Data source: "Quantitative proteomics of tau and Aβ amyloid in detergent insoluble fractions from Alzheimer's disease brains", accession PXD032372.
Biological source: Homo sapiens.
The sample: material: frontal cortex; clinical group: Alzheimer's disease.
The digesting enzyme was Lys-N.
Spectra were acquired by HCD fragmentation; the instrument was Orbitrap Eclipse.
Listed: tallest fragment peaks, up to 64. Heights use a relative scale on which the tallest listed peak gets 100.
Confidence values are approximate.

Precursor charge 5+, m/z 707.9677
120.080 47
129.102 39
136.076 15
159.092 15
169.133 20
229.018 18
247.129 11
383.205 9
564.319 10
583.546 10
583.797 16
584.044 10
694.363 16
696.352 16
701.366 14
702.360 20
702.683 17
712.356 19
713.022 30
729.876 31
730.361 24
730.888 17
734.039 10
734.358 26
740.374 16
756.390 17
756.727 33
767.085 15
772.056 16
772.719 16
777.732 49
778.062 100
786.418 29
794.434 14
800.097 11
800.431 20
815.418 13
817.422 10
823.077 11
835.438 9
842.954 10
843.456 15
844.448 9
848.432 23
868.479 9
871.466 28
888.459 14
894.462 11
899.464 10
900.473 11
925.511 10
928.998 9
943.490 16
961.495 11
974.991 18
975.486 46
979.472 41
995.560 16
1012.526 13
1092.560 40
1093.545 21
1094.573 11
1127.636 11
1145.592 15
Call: KLAMQEFMILPVGAANFREAM[Oxidation]RIGAEVYHNL
Conf.: low, 60%
Other contenders: another sequence or form (low, 40%)
Neutral mass: 3534.802 Da
Matched peaks: y(21)³⁺+i 778.062, y(21)³⁺ 777.732, F immonium 120.080, b(8) 979.472, b(9) 1092.560, b(7) 848.432, y(19)³⁺ 712.356, Y immonium 136.076, b(6) 701.366, y(22)³⁺ 815.418, y(3) 383.205